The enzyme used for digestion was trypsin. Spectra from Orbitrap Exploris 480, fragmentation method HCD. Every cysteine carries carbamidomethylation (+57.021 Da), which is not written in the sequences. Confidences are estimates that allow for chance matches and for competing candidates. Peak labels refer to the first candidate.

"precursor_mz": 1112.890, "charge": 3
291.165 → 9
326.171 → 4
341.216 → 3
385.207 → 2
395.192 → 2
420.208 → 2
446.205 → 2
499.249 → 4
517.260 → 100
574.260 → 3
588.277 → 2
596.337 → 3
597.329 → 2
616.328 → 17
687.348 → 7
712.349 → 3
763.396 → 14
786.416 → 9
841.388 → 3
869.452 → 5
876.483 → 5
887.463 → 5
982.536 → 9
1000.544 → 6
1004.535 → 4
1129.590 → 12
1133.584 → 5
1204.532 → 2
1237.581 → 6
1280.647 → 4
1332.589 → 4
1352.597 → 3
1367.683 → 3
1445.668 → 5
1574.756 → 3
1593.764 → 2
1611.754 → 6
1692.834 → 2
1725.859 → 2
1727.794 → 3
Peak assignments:
* 291.17 = y3
* 326.17 = EPV internal
* 341.22 = b3
* 420.21 = y4
* 446.21 = SCVV internal
* 499.25 = y5-H2O
* 517.26 = y5
* 588.28 = b5
* 616.33 = y6
* 687.35 = b6
* 763.40 = y7
* 786.42 = b7
* 869.45 = b8-H2O
* 876.48 = y8
* 887.46 = b8
* 982.54 = b9-H2O
* 1000.54 = b9
* 1004.54 = y9
* 1129.59 = b10
* 1133.58 = y10
* 1280.65 = y11
* 1367.68 = y12
* 1611.75 = y14
Proposed peptide: IVQSCVVTLEPVESAIDESFEQIFVPEGSK
How sure: confident
Modified residues: only the fixed ones; Intensity explained: 83%; Measured neutral mass: 3335.648 Da; Order not shown by the fragments: I1-Q3, S4-C5, P11-I16, D17-E18, G28-K30